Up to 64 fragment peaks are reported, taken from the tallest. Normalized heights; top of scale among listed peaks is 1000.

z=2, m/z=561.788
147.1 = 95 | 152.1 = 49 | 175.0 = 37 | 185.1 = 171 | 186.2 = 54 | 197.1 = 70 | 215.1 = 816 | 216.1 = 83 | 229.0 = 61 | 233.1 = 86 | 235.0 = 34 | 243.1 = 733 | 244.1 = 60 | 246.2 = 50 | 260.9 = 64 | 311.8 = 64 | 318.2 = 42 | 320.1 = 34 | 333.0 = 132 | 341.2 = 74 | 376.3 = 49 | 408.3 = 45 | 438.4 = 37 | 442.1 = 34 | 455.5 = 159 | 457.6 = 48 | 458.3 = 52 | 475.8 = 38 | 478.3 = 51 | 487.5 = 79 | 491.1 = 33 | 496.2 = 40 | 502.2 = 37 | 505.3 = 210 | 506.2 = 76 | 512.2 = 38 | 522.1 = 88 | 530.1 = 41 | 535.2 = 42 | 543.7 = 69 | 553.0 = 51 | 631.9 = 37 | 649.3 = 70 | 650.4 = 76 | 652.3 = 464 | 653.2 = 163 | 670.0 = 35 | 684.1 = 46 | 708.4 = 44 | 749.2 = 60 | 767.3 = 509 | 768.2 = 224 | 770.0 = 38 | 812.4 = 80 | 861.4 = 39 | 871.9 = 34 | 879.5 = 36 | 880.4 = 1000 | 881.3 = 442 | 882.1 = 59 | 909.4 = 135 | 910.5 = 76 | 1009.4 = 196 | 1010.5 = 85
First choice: LEIDFGDSVK (almost certain, 99%)
Modifications: none
Formula: C50H79N11O18
Backbone bonds with an ion: 7 of 9
Peak identities:
147.1 y1
246.2 y2
333.0 y3
652.3 y6
767.3 y7
880.4 y8
1009.4 y9
243.1 b2
749.2 y7-H2O
215.1 a2
505.3 y5 or y9++
653.2 y6 isotope
768.2 y7 isotope
881.3 y8 isotope
1010.5 y9 isotope

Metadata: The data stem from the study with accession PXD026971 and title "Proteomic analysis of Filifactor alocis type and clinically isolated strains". This sample is of Filifactor alocis origin. The study compares the whole proteomes of a Filifactor alocis reference strain and nine clinical oral isolates by label-free quantification, in triplicate cultures per strain. Strains carrying the RTX toxin gene ftxA are compared with strains lacking it. The sample: material: cells; medium: fastidious anaerobe agar; time: 3 days; extract: tryptic digest (PreOmics iST). The enzyme used for digestion was trypsin. Note that the data were acquired on Orbitrap Fusion with HCD fragmentation. Fragment tolerance: 0.5 m/z.